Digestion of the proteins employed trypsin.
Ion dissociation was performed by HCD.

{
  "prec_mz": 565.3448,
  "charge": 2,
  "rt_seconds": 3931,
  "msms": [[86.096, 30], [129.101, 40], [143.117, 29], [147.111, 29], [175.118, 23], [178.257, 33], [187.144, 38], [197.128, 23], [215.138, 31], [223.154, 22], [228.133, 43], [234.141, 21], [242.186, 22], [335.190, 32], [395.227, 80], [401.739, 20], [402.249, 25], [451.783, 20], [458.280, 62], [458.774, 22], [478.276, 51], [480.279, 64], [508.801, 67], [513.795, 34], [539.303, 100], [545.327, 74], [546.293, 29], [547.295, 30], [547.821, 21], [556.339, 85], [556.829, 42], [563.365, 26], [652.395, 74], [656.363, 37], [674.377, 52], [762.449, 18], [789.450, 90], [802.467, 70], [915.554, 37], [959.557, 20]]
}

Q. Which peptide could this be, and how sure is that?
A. LTLKEPLTSK
Probability: 99%

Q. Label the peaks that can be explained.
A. {"L/I immonium": 86.096, "y1-H2O": 129.101, "y1": 147.111, "a2": 187.144, "b2-H2O": 197.128, "b2": 215.138, "y2": 234.141, "int(LK)": 242.186, "y3": 335.190, "y7^2": 401.739, "y8^2": 458.280, "y9^2": 508.801, "y5": 545.327, "prec-H2O^2": 556.339, "prec-NH3^2": 556.829, "y6-H2O": 656.363, "y6": 674.377, "y7": 802.467, "y8": 915.554}

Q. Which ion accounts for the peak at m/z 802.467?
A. Ion y7 is the peak at m/z 802.467: the last 7 residues (KEPLTSK), charge 1+.